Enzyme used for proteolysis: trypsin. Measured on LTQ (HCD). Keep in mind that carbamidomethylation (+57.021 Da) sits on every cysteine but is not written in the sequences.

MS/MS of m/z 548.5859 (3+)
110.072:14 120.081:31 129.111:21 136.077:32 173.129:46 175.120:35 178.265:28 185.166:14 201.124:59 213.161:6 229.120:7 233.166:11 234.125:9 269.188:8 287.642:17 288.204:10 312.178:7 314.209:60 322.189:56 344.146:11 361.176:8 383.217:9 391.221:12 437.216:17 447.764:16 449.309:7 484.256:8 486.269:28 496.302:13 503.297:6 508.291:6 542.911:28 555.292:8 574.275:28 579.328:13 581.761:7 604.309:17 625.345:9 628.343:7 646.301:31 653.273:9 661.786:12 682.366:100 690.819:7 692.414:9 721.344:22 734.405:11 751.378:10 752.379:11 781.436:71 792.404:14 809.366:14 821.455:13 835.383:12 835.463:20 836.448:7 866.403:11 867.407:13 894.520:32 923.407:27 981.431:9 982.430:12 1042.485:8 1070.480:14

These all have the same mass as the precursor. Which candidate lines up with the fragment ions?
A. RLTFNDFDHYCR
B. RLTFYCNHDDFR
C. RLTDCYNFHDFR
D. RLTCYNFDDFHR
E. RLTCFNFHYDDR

Answer: C

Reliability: very strong
Explained peaks: 175.120 is y1; 322.189 is y2; 437.216 is y3; 574.275 is y4; 287.642 is y4++; 721.344 is y5; 361.176 is y5++; 835.383 is y6; 486.269 is b4; 646.301 is b5; 809.366 is b6; 923.407 is b7; 1070.480 is b8; 661.786 is b10++; 981.431 is y7-NH3; 653.273 is b10-NH3++; 1042.485 is a8; 542.911 is prec-NH3+++; 110.072 is immonium H; 120.081 is immonium F; 136.077 is immonium Y
Probable second peptide in the scan: SLLVGELAHR/2 at m/z 547.82, with 201.124 is b2; 312.178 is y2; 314.209 is b3; 383.217 is y3; 496.302 is y4; 625.345 is y5; 682.366 is y6; 781.436 is y7; 894.520 is y8